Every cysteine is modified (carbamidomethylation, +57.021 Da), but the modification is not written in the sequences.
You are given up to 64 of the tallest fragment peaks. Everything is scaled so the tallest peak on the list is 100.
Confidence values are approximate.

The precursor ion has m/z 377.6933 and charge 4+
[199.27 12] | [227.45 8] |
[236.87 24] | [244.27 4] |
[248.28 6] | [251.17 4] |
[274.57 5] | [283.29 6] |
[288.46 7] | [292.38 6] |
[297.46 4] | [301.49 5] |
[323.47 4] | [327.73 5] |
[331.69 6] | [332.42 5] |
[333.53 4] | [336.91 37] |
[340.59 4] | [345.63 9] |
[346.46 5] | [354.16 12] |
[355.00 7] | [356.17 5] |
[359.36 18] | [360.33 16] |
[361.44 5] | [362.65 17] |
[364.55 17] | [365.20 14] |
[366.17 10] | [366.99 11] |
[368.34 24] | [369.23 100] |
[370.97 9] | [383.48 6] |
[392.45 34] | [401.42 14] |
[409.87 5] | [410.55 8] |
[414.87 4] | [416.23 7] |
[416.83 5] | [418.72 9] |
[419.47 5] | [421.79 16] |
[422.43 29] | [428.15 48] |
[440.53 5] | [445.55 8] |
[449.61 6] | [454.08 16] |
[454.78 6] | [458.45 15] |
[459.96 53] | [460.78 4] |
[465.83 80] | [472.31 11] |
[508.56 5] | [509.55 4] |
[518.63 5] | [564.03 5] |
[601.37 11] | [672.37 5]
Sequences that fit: {"LIHQTNEAESHTK": 0.99}
Mods: none
Calculated monoisotopic mass: 1506.7427 Da
Precursor error: +0.9 ppm
Share of listed intensity explained: 35%
Backbone bonds with an ion: 8 of 12
Peak identities:
mz,ion
248.28,y2
472.31,y4
236.87,y4++
601.37,y5
336.91,y6++
401.42,y7++
458.45,y8++
428.15,y11+++
465.83,y12+++
354.16,b6++
418.72,b7++
368.34,y3-NH3
199.27,a2

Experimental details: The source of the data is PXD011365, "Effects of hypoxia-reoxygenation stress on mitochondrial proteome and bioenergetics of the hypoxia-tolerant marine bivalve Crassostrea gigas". Source organism: Magallana gigas. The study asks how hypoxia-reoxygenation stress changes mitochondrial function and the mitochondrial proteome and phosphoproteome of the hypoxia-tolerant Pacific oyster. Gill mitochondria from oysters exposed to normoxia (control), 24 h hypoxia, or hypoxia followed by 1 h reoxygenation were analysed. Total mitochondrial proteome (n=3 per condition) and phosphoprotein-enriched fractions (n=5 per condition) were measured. Sample conditions: material: gill mitochondria; extract: phosphoprotein-enriched mitochondrial proteins. Proteins were subjected to digestion with trypsin. Low-resolution MS/MS; allow 0.5 m/z on fragment masses.